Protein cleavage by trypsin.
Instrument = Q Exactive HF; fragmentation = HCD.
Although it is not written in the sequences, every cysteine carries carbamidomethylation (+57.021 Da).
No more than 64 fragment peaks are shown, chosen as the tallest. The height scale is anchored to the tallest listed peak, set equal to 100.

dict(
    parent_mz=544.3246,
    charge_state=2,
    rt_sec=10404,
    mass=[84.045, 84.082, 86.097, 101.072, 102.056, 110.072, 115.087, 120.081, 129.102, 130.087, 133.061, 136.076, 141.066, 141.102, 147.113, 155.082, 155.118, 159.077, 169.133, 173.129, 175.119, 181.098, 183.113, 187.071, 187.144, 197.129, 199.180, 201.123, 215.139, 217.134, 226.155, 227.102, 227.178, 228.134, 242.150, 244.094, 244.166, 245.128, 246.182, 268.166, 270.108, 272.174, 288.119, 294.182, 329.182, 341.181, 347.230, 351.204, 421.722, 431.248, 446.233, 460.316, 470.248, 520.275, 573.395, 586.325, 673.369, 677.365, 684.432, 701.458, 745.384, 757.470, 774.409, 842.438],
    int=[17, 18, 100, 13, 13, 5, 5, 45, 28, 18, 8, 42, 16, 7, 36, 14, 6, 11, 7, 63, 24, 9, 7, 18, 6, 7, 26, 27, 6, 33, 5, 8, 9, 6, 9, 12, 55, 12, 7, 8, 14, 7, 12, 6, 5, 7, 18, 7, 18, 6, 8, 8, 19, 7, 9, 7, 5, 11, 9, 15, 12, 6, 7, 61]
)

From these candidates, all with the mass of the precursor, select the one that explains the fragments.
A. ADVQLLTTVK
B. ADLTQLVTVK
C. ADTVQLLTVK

ADTVQLLTVK (C). Looking at matched b and y ions, we get 4 for A, 4 for B and 8 for C.

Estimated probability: 0.99
Ion assignments: imm(Q-NH3) = 84.05, imm(K-NH3) = 84.08, imm(L/I) = 86.10, imm(Q) = 101.07, y1-H2O = 129.10, y1-NH3 = 130.09, y1 = 147.11, a2 = 159.08, b2 = 187.07, y2 = 246.18, b3-H2O = 270.11, b3 = 288.12, internal-TVQ = 329.18, y3 = 347.23, y4 = 460.32, y5 = 573.40, y6-NH3 = 684.43, y6 = 701.46